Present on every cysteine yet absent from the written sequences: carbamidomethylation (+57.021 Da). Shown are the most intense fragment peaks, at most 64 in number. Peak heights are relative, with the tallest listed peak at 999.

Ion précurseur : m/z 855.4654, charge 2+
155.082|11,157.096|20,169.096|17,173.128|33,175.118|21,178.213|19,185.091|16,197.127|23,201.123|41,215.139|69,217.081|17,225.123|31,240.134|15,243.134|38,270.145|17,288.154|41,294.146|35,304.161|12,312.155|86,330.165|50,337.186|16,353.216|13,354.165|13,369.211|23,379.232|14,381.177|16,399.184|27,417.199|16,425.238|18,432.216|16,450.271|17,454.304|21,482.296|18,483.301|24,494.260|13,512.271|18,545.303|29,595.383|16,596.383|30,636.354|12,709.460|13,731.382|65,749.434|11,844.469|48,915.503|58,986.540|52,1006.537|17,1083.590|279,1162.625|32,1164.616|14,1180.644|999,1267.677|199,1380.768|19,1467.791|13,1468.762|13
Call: ELSLSPPAALWLQER
Probability: 99%
Calculated mass: 1708.9148 Da; Mass error: +0.8 ppm; Intensity explained: 86%; Measured neutral mass: 1708.916 Da
Labelled peaks:
mz,ion
157.10,internal SP-CO
169.10,internal PA
173.13,internal LS-CO
175.12,y1
185.09,internal SP
201.12,internal LS
215.14,a2
225.12,b2-H2O
240.13,internal PAA
243.13,b2
270.15,internal SLS-H2O
288.15,internal SLS
304.16,y2
312.16,b3-H2O
330.17,b3
337.19,internal PPAA
353.22,internal PAAL
425.24,b4-H2O
432.22,y3
450.27,internal PPAAL
512.27,b5-H2O
545.30,y4
636.35,internal PPAALW
731.38,y5
844.47,y6
915.50,y7
986.54,y8
1083.59,y9
1162.63,y10-H2O
1180.64,y10
1267.68,y11
1380.77,y12
1467.79,y13

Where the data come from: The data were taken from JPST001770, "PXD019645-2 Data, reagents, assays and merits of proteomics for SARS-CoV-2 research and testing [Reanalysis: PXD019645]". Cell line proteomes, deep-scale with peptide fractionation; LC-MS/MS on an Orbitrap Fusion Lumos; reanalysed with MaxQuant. Protease used: trypsin. Instrument used: Orbitrap Fusion Lumos.